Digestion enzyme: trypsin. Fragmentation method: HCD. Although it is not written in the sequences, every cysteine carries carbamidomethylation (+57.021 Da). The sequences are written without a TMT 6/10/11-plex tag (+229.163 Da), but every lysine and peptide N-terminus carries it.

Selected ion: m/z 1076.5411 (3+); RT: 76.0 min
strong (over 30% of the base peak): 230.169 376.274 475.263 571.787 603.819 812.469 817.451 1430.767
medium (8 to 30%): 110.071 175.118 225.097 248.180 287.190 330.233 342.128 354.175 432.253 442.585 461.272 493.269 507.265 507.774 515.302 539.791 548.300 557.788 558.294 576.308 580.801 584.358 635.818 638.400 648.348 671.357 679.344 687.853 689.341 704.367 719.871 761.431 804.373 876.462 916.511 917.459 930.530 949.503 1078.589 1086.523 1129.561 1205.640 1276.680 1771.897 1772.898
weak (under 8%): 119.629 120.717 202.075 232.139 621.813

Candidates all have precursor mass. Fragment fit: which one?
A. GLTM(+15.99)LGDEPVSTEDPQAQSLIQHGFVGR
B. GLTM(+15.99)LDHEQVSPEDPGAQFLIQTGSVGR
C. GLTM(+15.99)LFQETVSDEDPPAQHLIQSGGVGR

Choose B, GLTM(+15.99)LDHEQVSPEDPGAQFLIQTGSVGR. Series b and y, matched ions: 5 for A, 18 for B and 6 for C.

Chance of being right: 99%
Peak labels:
ion	m/z
imm(H)	110.071
y1	175.118
whole tag	230.169
y2	232.139
b1	287.190
internal PED	342.128
internal PGAQ	354.175
y5	475.263
b7^2	507.265
y6-18	558.294
b8^2	571.787
y6	576.308
b4-64	584.358
b9^2	635.818
b4	648.348
y7	704.367
b11-18^2	719.871
b5	761.431
b6-64	812.469
y8	817.451
b6	876.462
y9	930.530
y11	1205.640
y12	1276.680
y14	1430.767
y17	1771.897
y17+i	1772.898